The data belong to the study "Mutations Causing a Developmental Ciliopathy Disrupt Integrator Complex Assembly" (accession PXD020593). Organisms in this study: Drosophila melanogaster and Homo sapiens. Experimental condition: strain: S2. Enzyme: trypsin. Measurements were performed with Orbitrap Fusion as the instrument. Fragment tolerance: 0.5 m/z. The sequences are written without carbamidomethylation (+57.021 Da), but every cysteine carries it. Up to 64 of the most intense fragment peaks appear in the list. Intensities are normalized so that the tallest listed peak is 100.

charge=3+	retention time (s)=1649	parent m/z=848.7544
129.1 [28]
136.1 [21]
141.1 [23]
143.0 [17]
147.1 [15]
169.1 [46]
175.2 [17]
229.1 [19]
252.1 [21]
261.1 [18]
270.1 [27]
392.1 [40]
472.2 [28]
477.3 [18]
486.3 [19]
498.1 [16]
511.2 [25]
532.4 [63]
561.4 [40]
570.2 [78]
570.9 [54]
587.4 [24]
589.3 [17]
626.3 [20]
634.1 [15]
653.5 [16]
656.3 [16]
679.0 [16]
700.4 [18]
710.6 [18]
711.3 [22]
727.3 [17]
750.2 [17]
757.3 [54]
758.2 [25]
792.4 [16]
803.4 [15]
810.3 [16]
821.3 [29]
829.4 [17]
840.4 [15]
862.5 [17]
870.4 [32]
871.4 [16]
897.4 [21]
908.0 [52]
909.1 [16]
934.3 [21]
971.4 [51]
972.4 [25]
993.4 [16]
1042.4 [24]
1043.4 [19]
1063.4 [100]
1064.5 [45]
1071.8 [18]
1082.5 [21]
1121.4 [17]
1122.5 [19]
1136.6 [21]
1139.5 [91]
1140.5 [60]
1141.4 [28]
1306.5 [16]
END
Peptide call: AAMEEFAAIKDEVPATIMDNHLK (confidence 99%)
Mods: none
Molecular formula: C111H178N28O36S2
Bond coverage: 16 of 22
Protein: Brahma associated protein 155 kDa (mor, Q9VF03)
Organism: Drosophila melanogaster
Stretches of unproven order: E5-A7, K10-D11, N20-L22
Identified fragments:
- y10, 1139.5
- y10^2+, 570.2
- y10 iso1, 1140.5
- y6, 757.3
- y8, 971.4
- y7, 870.4
- b8, 821.3
- y8 iso1, 972.4
- y6 iso1, 758.2
- y4, 511.2
- y9, 1042.4
- b9, 934.3
- y20^2+, 1136.6
- y5, 626.3
- y8^2+, 486.3
- y9 iso1, 1043.4
- y10-NH3, 1122.5
- y19^2+, 1071.8
- b7, 750.2
- y15^2+, 862.5
- b2, 143.0
- b11^2+, 589.3
- y7 iso1, 871.4
- b12, 1306.5
- y1, 147.1